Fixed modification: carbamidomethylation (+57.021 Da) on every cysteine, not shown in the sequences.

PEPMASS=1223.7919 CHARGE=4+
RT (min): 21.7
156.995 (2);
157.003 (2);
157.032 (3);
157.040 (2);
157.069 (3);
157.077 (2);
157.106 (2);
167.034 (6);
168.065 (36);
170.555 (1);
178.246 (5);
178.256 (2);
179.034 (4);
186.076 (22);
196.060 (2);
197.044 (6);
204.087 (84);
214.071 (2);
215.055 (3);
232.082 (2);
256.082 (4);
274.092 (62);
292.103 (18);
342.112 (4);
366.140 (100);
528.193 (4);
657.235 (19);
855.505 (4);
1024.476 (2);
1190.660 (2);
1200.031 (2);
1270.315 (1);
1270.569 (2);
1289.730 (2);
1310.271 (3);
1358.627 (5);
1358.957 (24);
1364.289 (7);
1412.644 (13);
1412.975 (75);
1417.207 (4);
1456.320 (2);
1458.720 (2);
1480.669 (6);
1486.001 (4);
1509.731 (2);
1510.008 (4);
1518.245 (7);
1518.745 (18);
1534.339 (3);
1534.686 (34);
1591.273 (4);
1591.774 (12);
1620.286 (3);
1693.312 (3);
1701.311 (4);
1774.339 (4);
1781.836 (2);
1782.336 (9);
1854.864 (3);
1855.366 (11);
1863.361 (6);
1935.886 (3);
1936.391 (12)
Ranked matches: none found
Observed mass: 4891.138 Da

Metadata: Species: Homo sapiens. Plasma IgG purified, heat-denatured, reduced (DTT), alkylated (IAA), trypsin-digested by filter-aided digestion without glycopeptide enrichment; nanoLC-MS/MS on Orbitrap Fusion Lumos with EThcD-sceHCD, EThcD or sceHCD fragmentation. Conditions of this sample: material: blood plasma IgG; clinical group: healthy control. Enzyme used for proteolysis: trypsin. The instrument in this experiment was Orbitrap Fusion Lumos; ions were fragmented by HCD.